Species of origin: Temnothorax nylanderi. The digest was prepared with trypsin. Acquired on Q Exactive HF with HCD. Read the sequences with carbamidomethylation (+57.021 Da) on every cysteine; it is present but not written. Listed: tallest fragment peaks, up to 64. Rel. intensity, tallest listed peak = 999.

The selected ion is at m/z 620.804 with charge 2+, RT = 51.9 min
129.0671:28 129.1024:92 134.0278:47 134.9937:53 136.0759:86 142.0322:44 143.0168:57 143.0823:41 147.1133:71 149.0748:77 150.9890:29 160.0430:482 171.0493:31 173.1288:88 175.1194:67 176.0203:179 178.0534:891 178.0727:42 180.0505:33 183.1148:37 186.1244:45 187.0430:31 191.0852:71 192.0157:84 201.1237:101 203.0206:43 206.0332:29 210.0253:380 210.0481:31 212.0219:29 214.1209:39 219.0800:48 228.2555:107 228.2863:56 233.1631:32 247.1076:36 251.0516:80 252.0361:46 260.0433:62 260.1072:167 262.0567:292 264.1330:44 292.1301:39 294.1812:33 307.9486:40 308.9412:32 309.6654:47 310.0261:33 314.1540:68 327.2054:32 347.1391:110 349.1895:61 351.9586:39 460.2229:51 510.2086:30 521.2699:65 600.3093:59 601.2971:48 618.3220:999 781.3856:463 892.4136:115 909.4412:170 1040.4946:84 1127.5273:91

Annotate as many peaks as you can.
136.0759 [imm. Y] | 173.1288 [a2] | 175.1194 [y1] | 183.1148 [b2-H2O] | 201.1237 [b2] | 309.6654 [y6²⁺] | 314.1540 [b3-H2O] | 347.1391 [internal-SMQ] | 460.2229 [b4] | 521.2699 [y5] | 600.3093 [y6-H2O] | 601.2971 [y6-NH3] | 618.3220 [y6] | 781.3856 [y7] | 892.4136 [y8-NH3] | 909.4412 [y8] | 1040.4946 [y9] | 1127.5273 [y10]

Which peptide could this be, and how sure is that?
LSMQYPTSTGR
ID confidence: very strong

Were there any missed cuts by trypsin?
The peptide contains none.